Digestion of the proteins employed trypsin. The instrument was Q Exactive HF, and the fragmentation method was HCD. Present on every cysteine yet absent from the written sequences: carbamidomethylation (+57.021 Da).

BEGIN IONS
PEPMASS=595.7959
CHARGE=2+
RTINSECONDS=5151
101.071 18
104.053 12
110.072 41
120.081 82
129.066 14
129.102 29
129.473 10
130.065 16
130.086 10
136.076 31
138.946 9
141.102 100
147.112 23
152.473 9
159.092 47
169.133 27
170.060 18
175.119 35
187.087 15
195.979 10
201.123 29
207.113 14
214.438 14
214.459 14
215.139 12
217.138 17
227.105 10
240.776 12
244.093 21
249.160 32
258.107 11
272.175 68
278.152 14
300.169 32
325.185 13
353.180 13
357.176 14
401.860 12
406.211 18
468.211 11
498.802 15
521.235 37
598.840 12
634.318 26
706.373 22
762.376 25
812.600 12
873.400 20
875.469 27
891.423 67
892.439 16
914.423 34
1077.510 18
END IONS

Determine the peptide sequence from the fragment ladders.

The precursor, m/z 595.7959 with charge state 2+, has neutral mass 1189.577 Da.

y ions read from the C-terminal end; the starting point is water plus a proton (19.018):
y1 147.112: +128.094 = K
y2 278.152: +131.040 = M
y3 406.211: +128.059 = Q
y4 521.235: +115.024 = D
y5 634.318: +113.083 = L/I
y6 762.376: +128.058 = Q
y7 891.423: +129.047 = E
y8 1077.510: +186.087 = W
Last y -> MH+ (whole peptide): 113.07 = L/I

So the match is IWEQIDQMK, and its mass works out to 1189.580 Da. The masses do not tell L from I, so that choice is not read from the ladders.

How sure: near certain, 99%
Peaks accounted for: immonium Q at 101.071 | immonium M at 104.053 | y1-H2O at 129.102 | y1-NH3 at 130.086 | y1 at 147.112 | immonium W at 159.092 | a2 at 272.175 | y2 at 278.152 | b2 at 300.169 | internal QID at 357.176 | y3 at 406.211 | y4 at 521.235 | y5 at 634.318 | y6 at 762.376 | y7-H2O at 873.400 | y7 at 891.423 | y8 at 1077.510